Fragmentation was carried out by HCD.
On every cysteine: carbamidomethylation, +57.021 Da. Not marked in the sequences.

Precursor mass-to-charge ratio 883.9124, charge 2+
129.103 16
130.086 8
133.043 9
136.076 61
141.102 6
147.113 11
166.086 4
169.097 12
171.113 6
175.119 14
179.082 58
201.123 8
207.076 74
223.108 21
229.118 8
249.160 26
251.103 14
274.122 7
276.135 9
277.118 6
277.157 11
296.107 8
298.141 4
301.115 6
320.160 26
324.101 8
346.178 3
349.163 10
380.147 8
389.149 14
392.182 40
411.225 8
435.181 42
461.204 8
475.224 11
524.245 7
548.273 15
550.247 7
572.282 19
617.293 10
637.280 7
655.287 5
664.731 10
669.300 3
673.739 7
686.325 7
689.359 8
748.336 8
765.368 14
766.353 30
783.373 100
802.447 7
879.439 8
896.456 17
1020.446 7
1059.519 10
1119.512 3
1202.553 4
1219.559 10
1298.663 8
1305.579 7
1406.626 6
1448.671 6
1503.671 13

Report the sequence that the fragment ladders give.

The precursor at m/z 883.9124, charge 2+, has a neutral mass of 1765.810 Da.

Reading from the C-terminal end, the y series starts at water plus a proton (19.018):
y1 147.113: +128.095 = K
y ion 572.282: +425.169 = a stretch of undetermined residues
y ion 686.325: +114.043 = N
y ion 783.373: +97.048 = P
y ion 896.456: +113.083 = L/I
y ion 1059.519: +163.063 = Y
y ion 1219.559: +160.040 = C(+57.02)
From: last y ion; to: whole peptide (MH+); difference: 547.26 = a stretch of undetermined residues

b-ion series, N-terminus onward, starting at 1.007 (a proton):
b1 207.076: +206.069 = Y with the terminal +43.01
b2 320.160: +113.084 = L/I
b3 435.181: +115.021 = D
b4 548.273: +113.092 = L/I

So far the sequence reads [Carbamyl]-YLDLCYLPN[425.169 Da]K, with masses in place of the unread parts. Any L could be I.

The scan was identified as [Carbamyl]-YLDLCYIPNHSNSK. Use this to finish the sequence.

425.169 = HSNS (calculated 425.166)
Whole peptide: calculated 1765.809 Da, measured 1765.810.

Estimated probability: 99%
Fragment ions: 129.103 (y1-H2O) | 130.086 (y1-NH3) | 133.043 (imm C(cam)) | 136.076 (imm Y) | 147.113 (y1) | 179.082 (a1) | 201.123 (LD-CO internal) | 207.076 (b1) | 229.118 (LD internal) | 249.160 (YI-CO internal) | 274.122 (LC internal) | 277.157 (YI internal) | 296.107 (CY-CO internal) | 320.160 (b2) | 324.101 (CY internal) | 349.163 (PNH internal) | 389.149 (DLC internal) | 435.181 (b3) | 548.273 (b4) | 572.282 (y5) | 669.300 (y6-NH3) | 686.325 (y6) | 765.368 (y7-H2O) | 766.353 (y7-NH3) | 783.373 (y7) | 879.439 (y8-NH3) | 896.456 (y8) | 1059.519 (y9) | 1219.559 (y10)